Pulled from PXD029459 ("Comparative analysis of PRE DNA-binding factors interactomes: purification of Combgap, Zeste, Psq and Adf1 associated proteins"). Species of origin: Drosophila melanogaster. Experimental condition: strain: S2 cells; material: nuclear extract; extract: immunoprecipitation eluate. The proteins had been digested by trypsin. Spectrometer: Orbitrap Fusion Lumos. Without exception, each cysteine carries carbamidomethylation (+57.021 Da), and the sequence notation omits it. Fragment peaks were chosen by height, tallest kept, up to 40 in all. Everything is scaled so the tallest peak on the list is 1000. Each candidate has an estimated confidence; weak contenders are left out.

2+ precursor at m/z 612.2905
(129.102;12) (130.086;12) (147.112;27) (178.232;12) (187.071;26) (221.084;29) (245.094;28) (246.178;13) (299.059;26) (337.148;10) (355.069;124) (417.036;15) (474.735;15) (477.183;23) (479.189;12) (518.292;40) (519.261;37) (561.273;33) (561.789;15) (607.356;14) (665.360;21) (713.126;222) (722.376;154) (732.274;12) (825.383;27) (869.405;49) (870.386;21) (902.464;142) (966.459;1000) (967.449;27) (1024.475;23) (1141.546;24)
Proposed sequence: EGAPM[Oxidation]GFGSGAVK, very high, 99%
Modified residues: oxidation on M5 | Precursor mass error: +1.0 ppm | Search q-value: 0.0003
Fragment assignments: 147.112 = y1, 246.178 = y2, 518.292 = y6, 665.360 = y7, 722.376 = y8, 869.405 = y9, 966.459 = y10, 519.261 = y11(2+), 187.071 = b2, 129.102 = y1-H2O, 130.086 = y1-NH3, 902.464 = y10-CH4SO, 474.735 = y10-H2O(2+), 337.148 = b4-H2O, 245.094 = int(PM[Oxidation])